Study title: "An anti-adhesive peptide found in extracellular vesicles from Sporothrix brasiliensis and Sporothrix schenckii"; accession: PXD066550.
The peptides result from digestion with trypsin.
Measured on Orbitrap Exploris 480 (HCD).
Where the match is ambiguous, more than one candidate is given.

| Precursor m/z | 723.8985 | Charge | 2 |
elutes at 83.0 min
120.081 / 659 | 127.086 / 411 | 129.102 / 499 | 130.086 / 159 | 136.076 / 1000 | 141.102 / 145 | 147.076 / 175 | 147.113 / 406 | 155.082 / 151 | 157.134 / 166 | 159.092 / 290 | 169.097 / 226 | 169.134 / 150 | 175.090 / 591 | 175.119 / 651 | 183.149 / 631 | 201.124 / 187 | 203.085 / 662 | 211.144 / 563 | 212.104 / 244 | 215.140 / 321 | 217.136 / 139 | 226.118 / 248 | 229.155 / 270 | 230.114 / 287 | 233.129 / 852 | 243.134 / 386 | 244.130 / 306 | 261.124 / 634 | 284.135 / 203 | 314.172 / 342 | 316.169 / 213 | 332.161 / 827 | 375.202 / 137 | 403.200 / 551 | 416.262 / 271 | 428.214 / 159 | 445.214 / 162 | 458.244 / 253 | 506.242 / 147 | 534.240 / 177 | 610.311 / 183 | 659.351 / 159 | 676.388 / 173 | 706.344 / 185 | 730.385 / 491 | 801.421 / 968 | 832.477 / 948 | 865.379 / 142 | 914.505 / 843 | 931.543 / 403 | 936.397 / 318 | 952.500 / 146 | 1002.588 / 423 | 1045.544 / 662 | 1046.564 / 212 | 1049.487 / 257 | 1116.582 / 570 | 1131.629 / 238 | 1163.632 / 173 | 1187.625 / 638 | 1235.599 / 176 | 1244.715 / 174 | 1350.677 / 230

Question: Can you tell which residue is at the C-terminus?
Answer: That is lysine (K).

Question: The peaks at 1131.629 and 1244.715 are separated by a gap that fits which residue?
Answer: Taking the difference yields 113.086, in agreement with leucine or isoleucine (L/I), residue mass 113.084.

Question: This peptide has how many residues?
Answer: Peptide length = 14 residues.

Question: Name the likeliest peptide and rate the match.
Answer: AMLEAVGVDTSLLK
Conf.: 99%

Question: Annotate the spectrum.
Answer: y1 at 147.113 | y6 at 676.388 | y8 at 832.477 | y9 at 931.543 | y10 at 1002.588 | y11 at 1131.629 | y12 at 1244.715 | b2 at 203.085 | b3 at 316.169 | b4 at 445.214 | y1-18 at 129.102 | y1-17 at 130.086 | a2 at 175.090 | internal-LEA at 314.172